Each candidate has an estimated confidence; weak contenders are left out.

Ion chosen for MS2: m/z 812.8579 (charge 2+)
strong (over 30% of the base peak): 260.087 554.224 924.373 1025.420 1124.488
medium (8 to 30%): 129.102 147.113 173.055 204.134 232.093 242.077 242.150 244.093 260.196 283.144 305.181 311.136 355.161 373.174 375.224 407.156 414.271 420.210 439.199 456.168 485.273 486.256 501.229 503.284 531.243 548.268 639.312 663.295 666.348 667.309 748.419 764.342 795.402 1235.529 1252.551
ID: DGSLQVTC(cam)TDQDTGK
Conf.: 0.99
Theoretical neutral mass: 1623.7046 Da
Matched intensity: 65%
Bond coverage: 13 of 14
Species: Mus musculus
Measured neutral mass: 1623.701 Da
Annotation:
  1025.420 y9
  1124.488 y10
  260.087 b3
  924.373 y8
  242.077 b3-H2O
  355.161 b4-H2O
  244.093 internal-DQ
  1235.529 y11-NH3
  548.268 y5
  305.181 y3
  764.342 y7
  129.102 y1-H2O
  663.295 y6
  147.113 y1
  242.150 internal-LQ
  1252.551 y11
  420.210 y4
  501.229 b5
  373.174 b4
  531.243 y5-NH3
  232.093 a3
  173.055 b2
  204.134 y2

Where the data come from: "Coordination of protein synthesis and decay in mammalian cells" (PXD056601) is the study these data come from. Origin (species): Mus musculus. Proteins were digested with trypsin. The peptide ions were fragmented by HCD; the mass spectrometer was Orbitrap Exploris 480.